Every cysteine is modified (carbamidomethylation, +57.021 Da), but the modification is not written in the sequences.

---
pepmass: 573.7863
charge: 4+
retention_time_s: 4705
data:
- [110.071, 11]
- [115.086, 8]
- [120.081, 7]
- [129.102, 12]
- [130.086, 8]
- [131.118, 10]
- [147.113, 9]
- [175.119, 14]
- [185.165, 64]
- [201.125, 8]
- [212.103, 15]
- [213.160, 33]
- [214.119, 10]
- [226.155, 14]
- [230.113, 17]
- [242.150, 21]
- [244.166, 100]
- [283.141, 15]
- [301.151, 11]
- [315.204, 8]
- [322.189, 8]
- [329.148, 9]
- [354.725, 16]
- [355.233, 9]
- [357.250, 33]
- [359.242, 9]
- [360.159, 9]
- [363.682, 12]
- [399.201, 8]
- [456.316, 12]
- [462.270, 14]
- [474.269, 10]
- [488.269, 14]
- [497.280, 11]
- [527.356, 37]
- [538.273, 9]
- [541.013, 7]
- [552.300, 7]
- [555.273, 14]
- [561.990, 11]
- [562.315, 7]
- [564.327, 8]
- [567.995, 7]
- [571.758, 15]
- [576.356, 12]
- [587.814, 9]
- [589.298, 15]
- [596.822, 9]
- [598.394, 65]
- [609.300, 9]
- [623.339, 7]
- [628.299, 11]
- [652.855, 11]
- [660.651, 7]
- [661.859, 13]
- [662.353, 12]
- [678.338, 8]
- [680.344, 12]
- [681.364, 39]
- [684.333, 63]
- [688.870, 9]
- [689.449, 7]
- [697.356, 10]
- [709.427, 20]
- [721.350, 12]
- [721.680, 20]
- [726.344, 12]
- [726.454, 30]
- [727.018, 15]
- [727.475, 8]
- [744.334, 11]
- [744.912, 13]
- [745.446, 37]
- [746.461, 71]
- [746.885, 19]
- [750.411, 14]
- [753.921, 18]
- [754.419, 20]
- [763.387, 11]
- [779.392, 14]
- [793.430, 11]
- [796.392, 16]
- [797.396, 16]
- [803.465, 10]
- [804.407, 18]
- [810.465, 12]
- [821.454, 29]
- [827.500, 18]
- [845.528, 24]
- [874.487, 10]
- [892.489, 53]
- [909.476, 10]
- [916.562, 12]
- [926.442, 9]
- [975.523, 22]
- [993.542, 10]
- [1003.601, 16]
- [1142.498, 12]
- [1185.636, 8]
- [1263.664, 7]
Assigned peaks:
| m/z | ion |
|---|---|
| 175.119 | y1 |
| 359.242 | y3 |
| 474.269 | y4 |
| 589.298 | y5 |
| 726.344 | y6 |
| 363.682 | y6^2 |
| 797.396 | y7 |
| 399.201 | y7^2 |
| 926.442 | y8 |
| 1142.498 | y10 |
| 571.758 | y10^2 |
| 628.299 | y11^2 |
| 660.651 | y18^3 |
| 684.333 | y19^3 |
| 727.018 | y20^3 |
| 242.150 | b2 |
| 779.392 | y7-H2O |
| 110.071 | imm H |
Peptide: LQAERPGDAVLSEEAHDDLAR
Estimated confidence: 0.99
Molecular formula: C95H154N30O36
Matched intensity: 16%
Source protein: 3'-phosphoadenosine 5'-phosphate phosphatase (cysQ, P9WKJ1)
Residues: 61-81
Observed mass: 2291.116 Da
Order not fixed by the main ion series: E4-V10, S12-E13, L19-A20
Probably co-isolated: VLLAHTDAATQAAVLPK (3+), giving y1 147.113, b2 213.160, y2 244.166, y3 357.250, y4 456.316, y5 527.356, y6 598.394, y7 726.454, b7 750.411, b8 821.454, y8 827.500, b9 892.489, b10 993.542, b13 1263.664

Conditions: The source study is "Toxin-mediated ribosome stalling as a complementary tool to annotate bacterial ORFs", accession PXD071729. Organism of origin: Mycobacterium tuberculosis H37Rv. The digesting enzyme was trypsin. Acquisition instrument: Orbitrap Eclipse.